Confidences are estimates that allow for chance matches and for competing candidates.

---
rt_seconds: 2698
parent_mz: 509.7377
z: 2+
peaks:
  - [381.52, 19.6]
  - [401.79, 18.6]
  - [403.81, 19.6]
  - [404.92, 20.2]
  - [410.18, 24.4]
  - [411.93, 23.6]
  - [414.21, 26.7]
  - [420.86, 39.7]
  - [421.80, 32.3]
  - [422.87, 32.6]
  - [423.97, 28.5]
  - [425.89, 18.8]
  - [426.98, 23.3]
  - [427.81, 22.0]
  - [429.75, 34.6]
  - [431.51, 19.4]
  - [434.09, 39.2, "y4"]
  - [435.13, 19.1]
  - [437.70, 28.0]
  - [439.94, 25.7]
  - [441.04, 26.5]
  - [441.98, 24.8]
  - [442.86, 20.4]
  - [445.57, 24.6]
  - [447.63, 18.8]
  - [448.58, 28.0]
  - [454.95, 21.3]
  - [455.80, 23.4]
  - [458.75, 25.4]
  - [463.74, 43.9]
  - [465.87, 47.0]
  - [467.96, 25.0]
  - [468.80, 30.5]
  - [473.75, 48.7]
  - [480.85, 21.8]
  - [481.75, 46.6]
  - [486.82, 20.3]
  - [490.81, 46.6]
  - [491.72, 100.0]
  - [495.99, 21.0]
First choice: DDQLLDDGK
Estimated probability: 0.40
Observed mass: 1017.461 Da

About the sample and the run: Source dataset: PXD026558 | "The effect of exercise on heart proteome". Origin (species): Mus musculus. Left ventricle lysed in CHAPS buffer; SDS-PAGE lanes cut into 8 slices, reduced, alkylated, trypsin-digested; nano-LC C18 on Orbitrap Fusion, DDA with HCD and neutral-loss-triggered ETD for 4-HNE-modified peptides. Conditions of this sample: strain: C57BL/6J; material: heart left ventricle. The digesting enzyme was trypsin. Precursors were fragmented using HCD; instrument: Orbitrap Fusion. Expect fragment mass errors of up to 0.5 m/z.